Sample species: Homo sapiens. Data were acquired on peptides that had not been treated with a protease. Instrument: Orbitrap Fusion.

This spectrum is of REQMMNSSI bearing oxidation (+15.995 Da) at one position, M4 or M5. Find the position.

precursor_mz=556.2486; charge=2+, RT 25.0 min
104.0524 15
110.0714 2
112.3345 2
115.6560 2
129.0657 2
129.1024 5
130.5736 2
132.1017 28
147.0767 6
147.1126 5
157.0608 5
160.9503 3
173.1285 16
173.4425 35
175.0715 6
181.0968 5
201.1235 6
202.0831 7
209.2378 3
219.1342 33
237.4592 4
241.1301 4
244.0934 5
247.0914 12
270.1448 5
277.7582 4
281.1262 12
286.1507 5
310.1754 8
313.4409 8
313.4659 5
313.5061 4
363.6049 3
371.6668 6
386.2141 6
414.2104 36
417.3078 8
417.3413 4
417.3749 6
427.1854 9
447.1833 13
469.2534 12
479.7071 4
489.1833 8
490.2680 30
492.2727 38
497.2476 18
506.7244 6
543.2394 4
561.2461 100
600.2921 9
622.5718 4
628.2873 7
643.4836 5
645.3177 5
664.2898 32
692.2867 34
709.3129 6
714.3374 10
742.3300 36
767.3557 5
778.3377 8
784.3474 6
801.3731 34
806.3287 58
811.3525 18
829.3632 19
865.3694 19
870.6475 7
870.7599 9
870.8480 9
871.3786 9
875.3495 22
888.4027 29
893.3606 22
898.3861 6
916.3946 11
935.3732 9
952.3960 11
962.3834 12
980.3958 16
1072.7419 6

With the modification on M4 there is a fit to b4^2 at 281.1262 and b4 at 561.2461; with it on M5 there is not. The modified residue is M4: REQM(ox)MNSSI.

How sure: 0.99
Interpreted peaks: 104.0524 = immonium M | 132.1017 = y1 | 201.1235 = y2-H2O | 219.1342 = y2 | 281.1262 = b4^2 | 286.1507 = b2 | 386.2141 = a3 | 414.2104 = b3 | 447.1833 = b7^2 | 497.2476 = b4-CH4SO | 543.2394 = b4-H2O | 561.2461 = b4 | 628.2873 = b5-CH4SO | 664.2898 = a5 | 692.2867 = b5 | 742.3300 = b6-CH4SO | 778.3377 = a6 | 806.3287 = b6 | 829.3632 = b7-CH4SO | 865.3694 = a7 | 875.3495 = b7-H2O | 893.3606 = b7 | 916.3946 = b8-CH4SO | 952.3960 = a8 | 962.3834 = b8-H2O | 980.3958 = b8